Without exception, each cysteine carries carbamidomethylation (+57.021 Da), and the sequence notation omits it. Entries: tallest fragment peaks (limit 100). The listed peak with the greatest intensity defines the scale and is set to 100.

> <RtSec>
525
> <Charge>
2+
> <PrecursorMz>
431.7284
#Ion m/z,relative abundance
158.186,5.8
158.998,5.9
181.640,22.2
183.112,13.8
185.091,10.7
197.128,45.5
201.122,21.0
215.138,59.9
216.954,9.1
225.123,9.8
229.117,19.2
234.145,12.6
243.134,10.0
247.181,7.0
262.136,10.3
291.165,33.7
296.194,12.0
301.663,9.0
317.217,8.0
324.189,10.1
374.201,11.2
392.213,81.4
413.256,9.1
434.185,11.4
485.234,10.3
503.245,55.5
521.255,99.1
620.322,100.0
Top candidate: ELVETGSK, near certain
Formula: C36H63N9O15
Calculated mass: 861.4444 Da
Error: -2.4 ppm
Bonds covered: 5 of 7
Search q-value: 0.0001
From protein: Diphthine methyl ester synthase (DPH5, P32469)
Protein positions: 60-67
Protein's organism: Saccharomyces cerevisiae
Order not shown by the fragments: E1-L2, S7-K8
Peaks accounted for: 201.12 (internal-VE-CO) | 215.14 (a2) | 225.12 (b2-H2O) | 229.12 (internal-VE) | 234.15 (y2) | 243.13 (b2) | 291.17 (y3) | 301.66 (y6-H2O^2) | 324.19 (b3-H2O) | 374.20 (y4-H2O) | 392.21 (y4) | 503.25 (y5-H2O) | 521.26 (y5) | 620.32 (y6)

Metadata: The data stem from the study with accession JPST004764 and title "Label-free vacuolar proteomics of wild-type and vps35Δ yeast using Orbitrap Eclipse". Organism: Saccharomyces cerevisiae. Sample conditions: strain: BY4741; material: isolated vacuoles; genotype: vps35 deletion; time: stationary phase. Peptides were generated by digestion with trypsin. Tandem mass spectra were obtained on Orbitrap Eclipse by means of HCD fragmentation.